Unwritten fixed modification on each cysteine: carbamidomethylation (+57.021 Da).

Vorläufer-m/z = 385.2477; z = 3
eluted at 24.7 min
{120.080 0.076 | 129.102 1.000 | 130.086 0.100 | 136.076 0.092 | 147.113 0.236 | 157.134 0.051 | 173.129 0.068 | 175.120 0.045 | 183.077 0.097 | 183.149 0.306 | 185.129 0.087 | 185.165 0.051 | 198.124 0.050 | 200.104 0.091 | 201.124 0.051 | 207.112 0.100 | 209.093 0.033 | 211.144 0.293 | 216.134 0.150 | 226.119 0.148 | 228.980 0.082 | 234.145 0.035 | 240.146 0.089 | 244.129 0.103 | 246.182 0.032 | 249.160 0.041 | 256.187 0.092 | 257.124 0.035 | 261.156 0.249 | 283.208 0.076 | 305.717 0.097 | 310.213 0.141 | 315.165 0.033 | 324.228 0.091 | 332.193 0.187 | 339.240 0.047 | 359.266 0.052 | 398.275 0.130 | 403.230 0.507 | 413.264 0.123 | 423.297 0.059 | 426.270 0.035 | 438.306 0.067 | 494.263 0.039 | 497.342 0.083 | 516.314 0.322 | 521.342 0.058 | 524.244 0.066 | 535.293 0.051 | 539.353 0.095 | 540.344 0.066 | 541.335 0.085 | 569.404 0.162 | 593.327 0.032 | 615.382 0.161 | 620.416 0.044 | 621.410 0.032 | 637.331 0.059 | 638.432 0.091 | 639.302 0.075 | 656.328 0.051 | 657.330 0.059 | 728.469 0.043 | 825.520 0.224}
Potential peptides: {"ISKPIVIAANK": "99%"}
Modifications: none; Calculated mass: 1152.7230 Da; Precursor error: -1.5 ppm; Bond coverage: 9 of 10; Stretches of unproven order: I1-S2
Explained peaks:
129.102  y1-H2O
403.230  y4
516.314  y5
261.156  y2
147.113  y1
825.520  y8
332.193  y3
615.382  y6
310.213  internal-PIV
398.275  a4
413.264  y8 2+
244.129  y2-NH3
130.086  y1-NH3
539.353  b5
173.129  a2
438.306  internal-KPIV
423.297  internal-PIVI
521.342  b5-H2O
201.124  b2
339.240  internal-KPI
620.416  b6-H2O
728.469  y7
257.124  internal-AAN
426.270  b4
315.165  y3-NH3

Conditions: Conditions of this sample: organism: Metallosphaera javensis and Candidatus Micrarchaeota ARM-1; material: whole cells; treatment: co-culture with symbiont ARM-1. The proteins were cleaved with trypsin. Recorded with HCD fragmentation (instrument: Orbitrap Exploris 480).